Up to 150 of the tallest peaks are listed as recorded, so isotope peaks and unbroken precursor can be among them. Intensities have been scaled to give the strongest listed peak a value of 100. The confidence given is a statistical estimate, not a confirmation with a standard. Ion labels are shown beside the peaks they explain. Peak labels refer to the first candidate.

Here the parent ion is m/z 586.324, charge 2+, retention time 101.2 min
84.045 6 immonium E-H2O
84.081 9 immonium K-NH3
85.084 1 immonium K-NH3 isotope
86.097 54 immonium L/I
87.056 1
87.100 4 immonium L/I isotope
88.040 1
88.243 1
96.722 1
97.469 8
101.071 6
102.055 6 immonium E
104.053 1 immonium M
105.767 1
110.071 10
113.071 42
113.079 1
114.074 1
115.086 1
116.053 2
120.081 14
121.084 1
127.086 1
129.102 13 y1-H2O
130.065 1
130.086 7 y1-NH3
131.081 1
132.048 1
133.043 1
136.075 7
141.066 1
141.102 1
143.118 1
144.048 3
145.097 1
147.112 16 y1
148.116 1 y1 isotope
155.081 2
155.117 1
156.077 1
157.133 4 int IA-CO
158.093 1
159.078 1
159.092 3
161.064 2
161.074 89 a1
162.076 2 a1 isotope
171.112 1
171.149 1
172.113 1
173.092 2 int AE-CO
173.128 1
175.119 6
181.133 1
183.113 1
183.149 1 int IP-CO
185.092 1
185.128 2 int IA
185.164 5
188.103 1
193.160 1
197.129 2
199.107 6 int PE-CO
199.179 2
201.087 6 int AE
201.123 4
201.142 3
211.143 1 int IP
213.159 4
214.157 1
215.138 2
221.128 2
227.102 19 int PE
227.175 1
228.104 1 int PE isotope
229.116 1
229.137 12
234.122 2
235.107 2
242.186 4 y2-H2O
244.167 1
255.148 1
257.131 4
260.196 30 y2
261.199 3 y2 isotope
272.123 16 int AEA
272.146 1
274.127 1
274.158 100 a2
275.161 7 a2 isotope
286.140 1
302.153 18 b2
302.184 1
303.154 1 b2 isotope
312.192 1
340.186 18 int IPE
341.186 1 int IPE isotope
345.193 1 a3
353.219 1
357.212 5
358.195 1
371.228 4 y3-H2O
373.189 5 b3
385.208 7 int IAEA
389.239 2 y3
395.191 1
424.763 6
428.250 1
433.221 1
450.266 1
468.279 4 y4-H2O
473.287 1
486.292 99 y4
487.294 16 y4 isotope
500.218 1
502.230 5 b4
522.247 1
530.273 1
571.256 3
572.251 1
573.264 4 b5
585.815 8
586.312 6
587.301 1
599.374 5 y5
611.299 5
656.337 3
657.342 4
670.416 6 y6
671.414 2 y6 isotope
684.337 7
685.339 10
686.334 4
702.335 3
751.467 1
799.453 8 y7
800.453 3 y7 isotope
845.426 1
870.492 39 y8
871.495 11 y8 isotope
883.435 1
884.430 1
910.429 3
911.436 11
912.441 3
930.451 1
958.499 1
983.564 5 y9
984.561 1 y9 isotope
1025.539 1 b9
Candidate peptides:
1. [Carbamidomethyl]-MIAEAIPELK (90%)
Formula: C52H90N12O16S; Explained intensity: 70%; Cleavages seen: 9 of 9; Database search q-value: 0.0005

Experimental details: The sample comes from Mus musculus. Digest: trypsin. How were the spectra acquired? On Q Exactive Plus, using HCD.